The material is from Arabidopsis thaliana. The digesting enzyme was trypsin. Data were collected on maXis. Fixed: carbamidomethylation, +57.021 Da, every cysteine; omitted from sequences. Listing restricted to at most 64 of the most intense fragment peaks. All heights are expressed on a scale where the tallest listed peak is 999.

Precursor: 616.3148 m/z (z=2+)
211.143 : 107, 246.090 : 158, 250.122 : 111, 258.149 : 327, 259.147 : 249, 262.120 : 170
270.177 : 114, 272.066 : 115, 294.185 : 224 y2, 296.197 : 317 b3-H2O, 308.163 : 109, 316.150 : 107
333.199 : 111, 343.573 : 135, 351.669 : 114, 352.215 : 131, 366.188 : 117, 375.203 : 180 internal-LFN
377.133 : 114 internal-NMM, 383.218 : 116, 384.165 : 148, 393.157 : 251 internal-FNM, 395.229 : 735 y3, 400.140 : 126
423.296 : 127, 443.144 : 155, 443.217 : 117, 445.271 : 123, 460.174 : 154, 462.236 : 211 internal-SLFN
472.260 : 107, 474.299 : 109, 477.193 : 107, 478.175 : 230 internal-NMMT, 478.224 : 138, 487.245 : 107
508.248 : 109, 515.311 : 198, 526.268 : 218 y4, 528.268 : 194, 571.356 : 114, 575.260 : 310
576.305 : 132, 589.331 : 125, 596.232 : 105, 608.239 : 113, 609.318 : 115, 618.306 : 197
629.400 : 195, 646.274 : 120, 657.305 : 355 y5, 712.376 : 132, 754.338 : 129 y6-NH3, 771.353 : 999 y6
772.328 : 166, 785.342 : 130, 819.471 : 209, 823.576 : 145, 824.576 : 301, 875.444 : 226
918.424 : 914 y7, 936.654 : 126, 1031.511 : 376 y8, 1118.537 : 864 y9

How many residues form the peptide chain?
Residue count: 10.

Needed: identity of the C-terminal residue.
Lysine (K).

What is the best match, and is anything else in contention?
ISLFNMMTFK - 99%

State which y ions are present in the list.
y2, y3, y4, y5, y6, y7, y8 and y9.